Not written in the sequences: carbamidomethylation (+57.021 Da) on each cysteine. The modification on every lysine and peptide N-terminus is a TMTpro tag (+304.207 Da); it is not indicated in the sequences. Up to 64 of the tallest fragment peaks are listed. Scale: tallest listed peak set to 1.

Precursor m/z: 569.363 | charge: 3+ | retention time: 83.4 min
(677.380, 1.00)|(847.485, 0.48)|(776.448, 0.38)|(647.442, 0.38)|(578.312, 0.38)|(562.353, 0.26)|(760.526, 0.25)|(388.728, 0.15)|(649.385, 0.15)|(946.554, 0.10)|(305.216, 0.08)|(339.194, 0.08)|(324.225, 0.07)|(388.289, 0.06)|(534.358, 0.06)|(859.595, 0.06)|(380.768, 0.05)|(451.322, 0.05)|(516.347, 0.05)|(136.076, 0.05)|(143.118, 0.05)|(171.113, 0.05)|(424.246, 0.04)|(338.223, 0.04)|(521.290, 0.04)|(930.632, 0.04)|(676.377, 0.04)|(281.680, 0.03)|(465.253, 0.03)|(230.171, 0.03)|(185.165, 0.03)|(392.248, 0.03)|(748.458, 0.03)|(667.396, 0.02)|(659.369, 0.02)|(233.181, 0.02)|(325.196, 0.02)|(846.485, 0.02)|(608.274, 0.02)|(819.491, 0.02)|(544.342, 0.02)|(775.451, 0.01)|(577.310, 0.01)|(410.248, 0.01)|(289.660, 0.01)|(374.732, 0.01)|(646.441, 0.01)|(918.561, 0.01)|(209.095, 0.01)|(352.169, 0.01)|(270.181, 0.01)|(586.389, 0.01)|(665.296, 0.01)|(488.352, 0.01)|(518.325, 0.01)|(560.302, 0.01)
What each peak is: y_1+ +K 451.322, y_4+ +PVI 760.526, y_4++ 380.768, y_5+ +V 859.595, b_2+ +DT 521.290, b_3+ +G 578.312, b_5+ +LR 847.485, b_5++ 424.246, b_6+ +V 946.554, y_3-NH3+ 646.441, b_3-H2O+ 560.302, a_1+ 392.248, intact tag 305.216
Best candidate: DTGLRVPVIK, fairly high
PTMs: only the fixed ones | Theoretical neutral mass: 1705.0747 Da | Intensity explained: 32% | Bonds covered: 5 of 9 | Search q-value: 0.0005 | Protein: Lens epithelial cell protein LEP503 (LENEP, Q9Y5L5) | Protein's organism: Homo sapiens | Observed mass: 1705.067 Da

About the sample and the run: Species: Homo sapiens. Conditions of this sample: material: cells. Protease used: trypsin. Fragmented by HCD.